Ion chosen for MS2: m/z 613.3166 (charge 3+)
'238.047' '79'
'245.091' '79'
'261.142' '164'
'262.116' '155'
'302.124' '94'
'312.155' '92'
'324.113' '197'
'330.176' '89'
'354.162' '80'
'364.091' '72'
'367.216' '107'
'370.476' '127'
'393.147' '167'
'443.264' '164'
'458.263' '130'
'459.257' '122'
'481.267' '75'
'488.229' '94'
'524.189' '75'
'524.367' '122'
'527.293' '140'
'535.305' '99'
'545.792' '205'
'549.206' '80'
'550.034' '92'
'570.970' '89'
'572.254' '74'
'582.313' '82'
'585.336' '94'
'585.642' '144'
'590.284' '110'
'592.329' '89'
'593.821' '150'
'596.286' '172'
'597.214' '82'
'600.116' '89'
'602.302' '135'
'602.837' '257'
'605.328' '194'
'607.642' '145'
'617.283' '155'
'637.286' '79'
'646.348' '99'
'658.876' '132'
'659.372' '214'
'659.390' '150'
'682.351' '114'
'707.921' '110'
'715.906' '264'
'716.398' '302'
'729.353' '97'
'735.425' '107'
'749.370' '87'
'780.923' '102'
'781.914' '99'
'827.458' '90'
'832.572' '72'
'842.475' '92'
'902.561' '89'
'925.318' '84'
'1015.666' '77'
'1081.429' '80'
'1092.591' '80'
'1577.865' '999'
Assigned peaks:
312.155  int. PVD
367.216  y6++
458.263  y4
481.267  y8++
545.792  y9++
593.821  y10-NH3++
605.328  y5
607.642  prec-NH3+++
617.283  b5-H2O
658.876  y11++
715.906  y12++
716.398  y6-NH3
780.923  y13-NH3++
1577.865  y13
Shortlist:
1. EMFNILEEVKFPVDK - 99%
Modified residues: none; Molecular formula: C85H132N18O25S; Monoisotopic mass: 1836.9332 Da; Intensity explained: 36%; Backbone bonds with an ion: 8 of 14; Precursor neutral mass: 1836.928 Da; Order not fixed by the main ion series: E1-M2, E8-V9, P12-K15

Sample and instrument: Organism: Caulobacter vibrioides NA1000. Sample conditions: strain: NA1000; medium: PYE. The digest was prepared with trypsin. Data were collected on timsTOF Pro.